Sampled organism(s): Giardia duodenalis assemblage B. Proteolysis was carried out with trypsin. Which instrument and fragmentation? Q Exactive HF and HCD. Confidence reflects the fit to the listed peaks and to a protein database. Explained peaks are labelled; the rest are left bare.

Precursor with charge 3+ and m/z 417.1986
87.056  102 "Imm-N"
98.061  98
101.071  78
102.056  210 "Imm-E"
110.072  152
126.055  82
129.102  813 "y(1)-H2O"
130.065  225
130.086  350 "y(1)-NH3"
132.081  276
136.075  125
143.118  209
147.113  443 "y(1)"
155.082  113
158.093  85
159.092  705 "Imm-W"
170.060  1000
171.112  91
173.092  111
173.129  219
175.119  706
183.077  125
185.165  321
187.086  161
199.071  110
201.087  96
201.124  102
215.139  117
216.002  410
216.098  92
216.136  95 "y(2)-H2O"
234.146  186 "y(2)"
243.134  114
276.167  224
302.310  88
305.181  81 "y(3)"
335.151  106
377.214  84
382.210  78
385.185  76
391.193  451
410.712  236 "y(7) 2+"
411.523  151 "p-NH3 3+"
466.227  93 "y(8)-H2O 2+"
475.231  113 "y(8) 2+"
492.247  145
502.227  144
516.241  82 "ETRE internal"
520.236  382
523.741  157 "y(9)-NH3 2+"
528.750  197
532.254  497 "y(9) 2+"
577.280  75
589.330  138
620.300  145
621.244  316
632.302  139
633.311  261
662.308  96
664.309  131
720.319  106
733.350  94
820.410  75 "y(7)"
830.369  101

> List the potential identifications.
WNETREEASK
Certainty: 0.99

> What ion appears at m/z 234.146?
It is y(2) at m/z 234.146: the last 2 residues (SK), charge 1+.

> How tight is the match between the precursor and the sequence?
The error is +0.4 ppm relative to the theoretical m/z of 417.1984.

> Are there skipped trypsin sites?
The enzyme failed to cut after R5, giving a count of 1.